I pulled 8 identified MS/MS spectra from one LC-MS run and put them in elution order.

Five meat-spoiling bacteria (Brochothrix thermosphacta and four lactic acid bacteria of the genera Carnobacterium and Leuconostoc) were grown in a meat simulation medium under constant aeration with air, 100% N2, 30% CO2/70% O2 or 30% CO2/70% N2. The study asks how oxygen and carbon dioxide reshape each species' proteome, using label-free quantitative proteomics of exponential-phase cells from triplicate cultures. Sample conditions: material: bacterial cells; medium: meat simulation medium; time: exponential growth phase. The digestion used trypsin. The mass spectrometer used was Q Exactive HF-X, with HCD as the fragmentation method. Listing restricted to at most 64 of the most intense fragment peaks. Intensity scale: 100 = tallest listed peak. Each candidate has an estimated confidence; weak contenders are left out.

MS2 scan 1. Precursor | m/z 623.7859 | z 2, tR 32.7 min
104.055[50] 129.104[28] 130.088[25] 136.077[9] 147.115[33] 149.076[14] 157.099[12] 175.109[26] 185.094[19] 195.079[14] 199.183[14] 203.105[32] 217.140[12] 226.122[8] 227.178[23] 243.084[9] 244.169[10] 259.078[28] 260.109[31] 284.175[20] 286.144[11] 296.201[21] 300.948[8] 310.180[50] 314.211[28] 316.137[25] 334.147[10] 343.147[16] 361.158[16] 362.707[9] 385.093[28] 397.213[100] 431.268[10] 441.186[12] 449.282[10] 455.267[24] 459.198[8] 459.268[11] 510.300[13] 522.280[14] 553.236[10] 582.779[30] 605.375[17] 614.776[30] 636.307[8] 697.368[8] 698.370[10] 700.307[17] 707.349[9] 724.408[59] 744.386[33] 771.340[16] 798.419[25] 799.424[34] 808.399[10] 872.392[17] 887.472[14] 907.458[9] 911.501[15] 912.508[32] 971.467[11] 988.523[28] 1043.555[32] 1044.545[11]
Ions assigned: 147.115 (y1 +K), 553.236 (y5), 700.307 (y6 +F), 771.340 (y7 +A), 872.392 (y8 +T), 971.467 (y9 +V), 129.104 (y1-H2O), 130.088 (y1-NH3), 636.307 (y6-CH4SO), 707.349 (y7-CH4SO), 808.399 (y8-CH4SO), 907.458 (y9-CH4SO), 259.078 (b2-NH3), 459.198 (b4-NH3), 614.776 (prec-H2O^2), 104.055 (imm. M)
Matches: {"QM[Oxidation]VTAFGM[Oxidation]SDK": 0.99}
Chemical formula: C51H83N13O19S2; Monoisotopic mass: 1245.5370 Da; Matched intensity: 23%
Probable co-eluting peptide: MQTYPATPNPK (2+), giving 244.169 (y2), 260.109 (b2), 361.158 (b3), 455.267 (y4), 724.408 (y7), 887.472 (y8), 988.523 (y9)

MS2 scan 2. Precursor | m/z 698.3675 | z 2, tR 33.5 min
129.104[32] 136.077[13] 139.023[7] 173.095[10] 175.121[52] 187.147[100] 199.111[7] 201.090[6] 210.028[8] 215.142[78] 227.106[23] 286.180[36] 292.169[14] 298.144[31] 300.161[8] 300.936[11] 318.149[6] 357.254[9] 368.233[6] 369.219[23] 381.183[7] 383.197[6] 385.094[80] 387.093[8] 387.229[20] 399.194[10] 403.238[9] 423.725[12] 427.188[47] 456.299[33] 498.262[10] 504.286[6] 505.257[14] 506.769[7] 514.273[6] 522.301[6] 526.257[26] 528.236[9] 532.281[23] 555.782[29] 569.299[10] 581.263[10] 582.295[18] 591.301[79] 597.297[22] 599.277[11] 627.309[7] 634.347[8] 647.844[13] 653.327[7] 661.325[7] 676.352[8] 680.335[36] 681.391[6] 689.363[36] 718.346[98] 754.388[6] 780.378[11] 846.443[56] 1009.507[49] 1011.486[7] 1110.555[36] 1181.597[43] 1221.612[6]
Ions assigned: 175.121 (y1 +R), 403.238 (y3 +LD), 532.281 (y4 +E), 661.325 (y5 +E), 718.346 (y6 +G), 846.443 (y7 +K), 423.725 (y7^2), 1009.507 (y8 +Y), 505.257 (y8^2), 1110.555 (y9 +T), 555.782 (y9^2), 1181.597 (y10 +A), 591.301 (y10^2), 647.844 (y11^2 +L), 215.142 (b2 +TL), 286.180 (b3 +A), 387.229 (b4 +T), 1221.612 (b11), 514.273 (y4-H2O), 582.295 (y10-H2O^2), 369.219 (b4-H2O), 187.147 (a2), 689.363 (prec-H2O^2), 173.095 (internal AT), 292.169 (internal YK), 136.077 (imm. Y)
Matches: {"TLATYKGEELDR": 0.99}
Chemical formula: C60H98N16O22; Monoisotopic mass: 1394.7042 Da; Matched intensity: 61%

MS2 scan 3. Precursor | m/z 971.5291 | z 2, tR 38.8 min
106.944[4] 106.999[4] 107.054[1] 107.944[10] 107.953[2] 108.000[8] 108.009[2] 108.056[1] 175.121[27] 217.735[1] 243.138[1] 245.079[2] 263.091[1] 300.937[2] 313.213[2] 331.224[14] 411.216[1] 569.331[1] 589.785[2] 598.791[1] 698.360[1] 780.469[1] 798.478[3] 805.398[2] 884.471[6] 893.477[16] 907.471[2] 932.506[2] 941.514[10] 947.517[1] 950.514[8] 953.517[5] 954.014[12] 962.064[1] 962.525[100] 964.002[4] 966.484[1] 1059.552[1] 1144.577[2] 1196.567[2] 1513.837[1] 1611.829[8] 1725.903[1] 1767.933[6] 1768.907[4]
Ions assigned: 175.121 (y1 +R), 331.224 (y2 +R), 798.478 (y6), 569.331 (y9^2 +PIE), 893.477 (y15^2), 805.398 (b8), 1144.577 (b11 +PIE), 1611.829 (b15), 1767.933 (b16 +R), 884.471 (b16^2), 313.213 (y2-H2O), 780.469 (y6-H2O), 962.525 (prec-H2O^2), 243.138 (internal IE)
Matches: {"VGGSNYQVPIEVRPDRR": 0.90}
Chemical formula: C83H136N28O26; Monoisotopic mass: 1941.0181 Da; Matched intensity: 66%

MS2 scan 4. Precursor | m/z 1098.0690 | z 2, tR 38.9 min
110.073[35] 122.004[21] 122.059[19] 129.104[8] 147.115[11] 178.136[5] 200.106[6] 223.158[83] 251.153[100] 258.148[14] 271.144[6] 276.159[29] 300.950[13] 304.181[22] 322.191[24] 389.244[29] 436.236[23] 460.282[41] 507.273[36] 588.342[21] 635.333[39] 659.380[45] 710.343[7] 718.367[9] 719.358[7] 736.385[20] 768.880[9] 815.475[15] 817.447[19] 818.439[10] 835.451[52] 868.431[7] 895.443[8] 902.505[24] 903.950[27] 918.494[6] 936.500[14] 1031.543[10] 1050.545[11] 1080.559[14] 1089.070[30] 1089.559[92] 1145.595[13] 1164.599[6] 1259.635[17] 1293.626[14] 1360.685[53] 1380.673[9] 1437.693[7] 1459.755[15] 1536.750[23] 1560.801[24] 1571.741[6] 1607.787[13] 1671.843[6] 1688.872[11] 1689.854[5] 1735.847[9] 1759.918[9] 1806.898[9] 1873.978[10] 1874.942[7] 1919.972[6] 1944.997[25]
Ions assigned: 147.115 (y1 +K), 276.159 (y2 +E), 389.244 (y3 +I), 460.282 (y4 +A), 588.342 (y5 +Q), 659.380 (y6 +A), 815.475 (y8 +GV), 902.505 (y9 +S), 1031.543 (y10 +E), 1145.595 (y11 +N), 1259.635 (y12 +N), 1360.685 (y13 +T), 1459.755 (y14 +V), 1560.801 (y15 +T), 1688.872 (y16 +Q), 1759.918 (y17 +A), 1944.997 (y19 +AN), 251.153 (b2 +HI), 322.191 (b3 +A), 436.236 (b4 +N), 507.273 (b5 +A), 635.333 (b6 +Q), 736.385 (b7 +T), 835.451 (b8 +V), 936.500 (b9 +T), 1050.545 (b10 +N), 1164.599 (b11 +N), 1293.626 (b12 +E), 1380.673 (b13 +S), 1437.693 (b14 +G), 1536.750 (b15 +V), 768.880 (b15^2), 1607.787 (b16 +A), 1735.847 (b17 +Q), 868.431 (b17^2), 1806.898 (b18 +A), 903.950 (b18^2), 1919.972 (b19 +I), 129.104 (y1-H2O), 258.148 (y2-H2O), 1671.843 (y16-NH3), 304.181 (b3-H2O), 718.367 (b7-H2O), 719.358 (b7-NH3), 817.447 (b8-H2O), 918.494 (b9-H2O), 710.343 (b14-H2O^2), 895.443 (b18-NH3^2), 223.158 (a2), 1089.070 (prec-H2O^2), 1089.559 (prec-NH3^2), 200.106 (internal AQ), 271.144 (internal AQA), 110.073 (imm. H)
Matches: {"HIANAQTVTNNESGVAQAIEK": 0.99}
Chemical formula: C91H151N29O34; Monoisotopic mass: 2194.0978 Da; Matched intensity: 92%

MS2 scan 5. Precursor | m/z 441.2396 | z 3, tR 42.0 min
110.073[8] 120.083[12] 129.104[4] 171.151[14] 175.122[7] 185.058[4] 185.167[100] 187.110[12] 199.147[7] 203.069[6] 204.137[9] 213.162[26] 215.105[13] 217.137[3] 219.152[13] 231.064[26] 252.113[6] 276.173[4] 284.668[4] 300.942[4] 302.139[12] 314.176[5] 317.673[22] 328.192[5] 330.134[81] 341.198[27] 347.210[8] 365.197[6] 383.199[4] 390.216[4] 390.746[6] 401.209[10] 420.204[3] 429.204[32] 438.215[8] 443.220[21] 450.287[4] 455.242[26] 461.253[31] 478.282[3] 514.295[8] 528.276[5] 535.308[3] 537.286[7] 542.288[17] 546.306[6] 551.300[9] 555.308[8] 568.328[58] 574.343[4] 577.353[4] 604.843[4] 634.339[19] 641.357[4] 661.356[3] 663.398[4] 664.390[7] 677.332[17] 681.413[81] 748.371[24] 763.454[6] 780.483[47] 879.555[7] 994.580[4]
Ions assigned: 175.122 (y1 +R), 276.173 (y2 +T), 347.210 (y3 +A), 461.253 (y4 +N), 574.343 (y5 +L), 217.137 (b3^2 +YRI), 677.332 (b5 +ED), 748.371 (b6 +A), 661.356 (prec^2)
Matches: {"YRIEDALNATR": 0.90}
Chemical formula: C56H92N18O19; Monoisotopic mass: 1320.6786 Da; Matched intensity: 11%
Probable co-eluting peptide: LVDDVVIINHGK (3+), giving 204.137 (y2), 213.162 (b2), 328.192 (b3), 341.198 (y3), 443.220 (b4), 455.242 (y4), 542.288 (b5), 568.328 (y5), 641.357 (b6), 681.413 (y6), 780.483 (y7), 879.555 (y8), 994.580 (y9)

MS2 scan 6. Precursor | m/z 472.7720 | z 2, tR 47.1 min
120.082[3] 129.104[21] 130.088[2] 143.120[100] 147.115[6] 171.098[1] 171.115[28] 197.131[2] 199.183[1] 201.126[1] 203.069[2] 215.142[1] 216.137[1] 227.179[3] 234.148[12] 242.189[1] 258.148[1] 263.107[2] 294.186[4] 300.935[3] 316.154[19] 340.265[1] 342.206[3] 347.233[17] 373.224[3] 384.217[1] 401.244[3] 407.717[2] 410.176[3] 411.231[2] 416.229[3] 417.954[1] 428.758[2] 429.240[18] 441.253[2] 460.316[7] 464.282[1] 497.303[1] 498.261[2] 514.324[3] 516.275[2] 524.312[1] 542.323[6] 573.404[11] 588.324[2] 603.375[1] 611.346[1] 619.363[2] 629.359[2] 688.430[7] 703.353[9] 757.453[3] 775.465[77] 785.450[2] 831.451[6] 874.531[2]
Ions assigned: 147.115 (y1 +K), 294.186 (y2 +F), 441.253 (y3 +F), 588.324 (y4 +F), 703.353 (y5 +D), 831.451 (y6 +K), 416.229 (y6^2), 242.189 (b2 +LK), 129.104 (y1-H2O), 130.088 (y1-NH3), 407.717 (y6-NH3^2), 120.082 (imm. F)
Matches: {"LKDFFFK": 0.90}
Chemical formula: C49H69N9O10; Monoisotopic mass: 943.5167 Da; Matched intensity: 14%
Probable co-eluting peptide: AVSDLLLSK (2+), giving 171.115 (b2), 234.148 (y2), 258.148 (b3), 347.233 (y3), 460.316 (y4), 573.404 (y5), 688.430 (y6), 775.465 (y7), 874.531 (y8)

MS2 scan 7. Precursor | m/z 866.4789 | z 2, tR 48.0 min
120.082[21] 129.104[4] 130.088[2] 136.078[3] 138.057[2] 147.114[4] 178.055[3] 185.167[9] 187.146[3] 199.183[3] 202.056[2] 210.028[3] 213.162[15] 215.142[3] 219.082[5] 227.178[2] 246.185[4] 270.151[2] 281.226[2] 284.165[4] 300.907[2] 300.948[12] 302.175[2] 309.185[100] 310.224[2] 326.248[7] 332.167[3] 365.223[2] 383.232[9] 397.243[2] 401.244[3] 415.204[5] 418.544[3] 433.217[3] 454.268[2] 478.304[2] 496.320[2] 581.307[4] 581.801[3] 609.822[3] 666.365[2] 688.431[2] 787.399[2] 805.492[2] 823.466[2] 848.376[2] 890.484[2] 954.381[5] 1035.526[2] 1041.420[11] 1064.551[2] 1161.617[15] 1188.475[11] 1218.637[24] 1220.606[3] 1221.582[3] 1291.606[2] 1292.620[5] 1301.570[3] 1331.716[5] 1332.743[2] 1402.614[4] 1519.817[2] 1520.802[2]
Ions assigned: 147.114 (y1 +K), 246.185 (y2 +V), 688.431 (y6), 890.484 (y8 +SD), 1064.551 (y10 +SS), 1161.617 (y11 +P), 581.307 (y11^2), 1218.637 (y12 +G), 609.822 (y12^2), 1331.716 (y13 +L), 666.365 (y13^2), 1519.817 (y15 +ST), 213.162 (b2 +IV), 401.244 (b4 +ST), 129.104 (y1-H2O), 130.088 (y1-NH3), 383.232 (b4-H2O), 496.320 (b5-H2O), 185.167 (a2), 284.165 (internal STL-H2O), 302.175 (internal STL)
Matches: {"IVSTLGPSSSDVETIVK": 0.90}
Chemical formula: C75H130N18O28; Monoisotopic mass: 1730.9302 Da; Matched intensity: 31%

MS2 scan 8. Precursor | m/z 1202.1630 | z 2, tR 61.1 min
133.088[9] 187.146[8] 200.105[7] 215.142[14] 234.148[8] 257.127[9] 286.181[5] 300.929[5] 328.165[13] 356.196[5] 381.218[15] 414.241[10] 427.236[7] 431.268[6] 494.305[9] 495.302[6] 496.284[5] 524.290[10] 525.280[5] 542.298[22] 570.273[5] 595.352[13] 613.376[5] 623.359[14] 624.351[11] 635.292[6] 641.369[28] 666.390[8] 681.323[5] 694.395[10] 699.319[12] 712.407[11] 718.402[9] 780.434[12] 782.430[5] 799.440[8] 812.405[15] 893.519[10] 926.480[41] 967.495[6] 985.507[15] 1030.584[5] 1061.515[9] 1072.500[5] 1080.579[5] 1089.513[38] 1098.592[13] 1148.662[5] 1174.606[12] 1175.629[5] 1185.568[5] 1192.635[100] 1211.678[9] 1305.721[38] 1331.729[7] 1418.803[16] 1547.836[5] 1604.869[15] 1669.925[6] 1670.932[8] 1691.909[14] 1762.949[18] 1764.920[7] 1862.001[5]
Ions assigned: 234.148 (y2 +SK), 381.218 (y3 +F), 494.305 (y4 +L), 595.352 (y5 +T), 666.390 (y6 +A), 780.434 (y7 +N), 893.519 (y8 +I), 1192.635 (y11 +PSD), 1305.721 (y12 +L), 1418.803 (y13 +I), 1604.869 (y15 +GE), 1691.909 (y16 +S), 1762.949 (y17 +A), 1862.001 (y18 +V), 215.142 (b2 +TL), 286.181 (b3 +A), 414.241 (b4 +Q), 542.298 (b5 +Q), 641.369 (b6 +V), 712.407 (b7 +A), 799.440 (b8 +S), 985.507 (b10 +GE), 1098.592 (b11 +I), 1211.678 (b12 +L), 524.290 (b5-H2O), 623.359 (b6-H2O), 694.395 (b7-H2O), 967.495 (b10-H2O), 1080.579 (b11-H2O), 187.146 (a2), 613.376 (a6), 200.105 (internal AQ), 257.127 (internal QQ), 328.165 (internal AQQ), 356.196 (internal QQV), 427.236 (internal AQQV)
Matches: {"TLAQQVASGEILPSDINATLFSK": 0.99}
Chemical formula: C106H175N27O36; Monoisotopic mass: 2402.2693 Da; Matched intensity: 66%